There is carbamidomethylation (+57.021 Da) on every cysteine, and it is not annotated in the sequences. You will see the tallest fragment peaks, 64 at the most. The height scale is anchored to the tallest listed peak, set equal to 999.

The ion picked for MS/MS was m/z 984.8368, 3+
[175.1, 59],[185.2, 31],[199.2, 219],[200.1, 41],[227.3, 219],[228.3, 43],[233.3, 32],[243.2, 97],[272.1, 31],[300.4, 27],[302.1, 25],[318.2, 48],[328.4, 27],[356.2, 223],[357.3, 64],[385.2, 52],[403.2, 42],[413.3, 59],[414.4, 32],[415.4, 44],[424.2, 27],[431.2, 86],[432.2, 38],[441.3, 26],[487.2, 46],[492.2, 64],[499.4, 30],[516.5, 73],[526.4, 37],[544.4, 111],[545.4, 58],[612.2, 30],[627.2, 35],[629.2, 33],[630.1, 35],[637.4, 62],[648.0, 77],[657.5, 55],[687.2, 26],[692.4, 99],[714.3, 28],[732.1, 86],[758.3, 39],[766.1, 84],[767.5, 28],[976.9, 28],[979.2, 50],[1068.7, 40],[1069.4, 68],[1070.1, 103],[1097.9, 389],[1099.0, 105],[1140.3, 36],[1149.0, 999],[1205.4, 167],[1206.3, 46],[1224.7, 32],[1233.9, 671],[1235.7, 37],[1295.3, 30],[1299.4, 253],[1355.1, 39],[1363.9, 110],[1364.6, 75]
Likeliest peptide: unassigned

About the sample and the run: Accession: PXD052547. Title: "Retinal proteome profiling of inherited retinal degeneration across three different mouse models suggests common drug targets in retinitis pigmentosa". The sample derives from Mus musculus. Experimental condition: material: retina; genotype: RhoP23H/WT heterozygous; health: retinitis pigmentosa model (autosomal dominant). The enzyme used for digestion was trypsin. The instrument in this experiment was Orbitrap Fusion Lumos; ions were fragmented by HCD. Fragment m/z values are accurate only to about 0.5.